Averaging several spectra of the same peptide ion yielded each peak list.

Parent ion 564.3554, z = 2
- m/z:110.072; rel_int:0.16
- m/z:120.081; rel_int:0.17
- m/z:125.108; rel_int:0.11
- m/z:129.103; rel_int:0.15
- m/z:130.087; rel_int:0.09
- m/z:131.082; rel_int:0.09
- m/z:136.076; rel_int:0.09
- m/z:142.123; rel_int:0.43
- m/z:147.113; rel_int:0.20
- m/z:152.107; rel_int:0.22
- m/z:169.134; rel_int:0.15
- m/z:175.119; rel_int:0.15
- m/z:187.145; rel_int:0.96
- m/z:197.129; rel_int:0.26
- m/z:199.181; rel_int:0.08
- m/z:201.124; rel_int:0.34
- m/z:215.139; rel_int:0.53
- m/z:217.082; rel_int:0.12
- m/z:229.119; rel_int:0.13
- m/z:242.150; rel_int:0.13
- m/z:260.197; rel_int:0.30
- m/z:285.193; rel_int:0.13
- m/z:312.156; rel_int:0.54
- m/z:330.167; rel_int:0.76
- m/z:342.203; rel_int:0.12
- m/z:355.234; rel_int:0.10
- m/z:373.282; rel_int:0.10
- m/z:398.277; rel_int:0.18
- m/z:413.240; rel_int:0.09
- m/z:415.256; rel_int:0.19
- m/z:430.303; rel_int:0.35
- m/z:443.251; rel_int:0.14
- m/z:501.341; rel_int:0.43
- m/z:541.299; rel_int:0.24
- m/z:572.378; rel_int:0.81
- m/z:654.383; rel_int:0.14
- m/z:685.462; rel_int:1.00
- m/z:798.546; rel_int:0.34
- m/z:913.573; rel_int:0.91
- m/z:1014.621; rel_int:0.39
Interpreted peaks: 147.113 [y1 +K] | 260.197 [y2 +L] | 373.282 [y3 +L] | 430.303 [y4 +G] | 501.341 [y5 +A] | 572.378 [y6 +A] | 685.462 [y7 +L] | 798.546 [y8 +I] | 913.573 [y9 +D] | 1014.621 [y10 +T] | 215.139 [b2 +LT] | 330.167 [b3 +D] | 443.251 [b4 +I] | 129.103 [y1-H2O] | 130.087 [y1-NH3] | 197.129 [b2-H2O] | 312.156 [b3-H2O] | 187.145 [a2] | 415.256 [a4] | 201.124 [int(DI-CO)] | 217.082 [int(TD)] | 229.119 [int(DI)] | 242.150 [int(AGL)] | 342.203 [int(DIL)] | 355.234 [int(AGLL)] | 413.240 [int(DILA)]
Sequence: LTDILAAGLLK
Posterior probability: 99%
Runners-up: none found
Molecular formula: C52H94N12O15
Cleavages seen: 10 of 10

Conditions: Organism(s): Escherichia coli. Acquired with HCD fragmentation.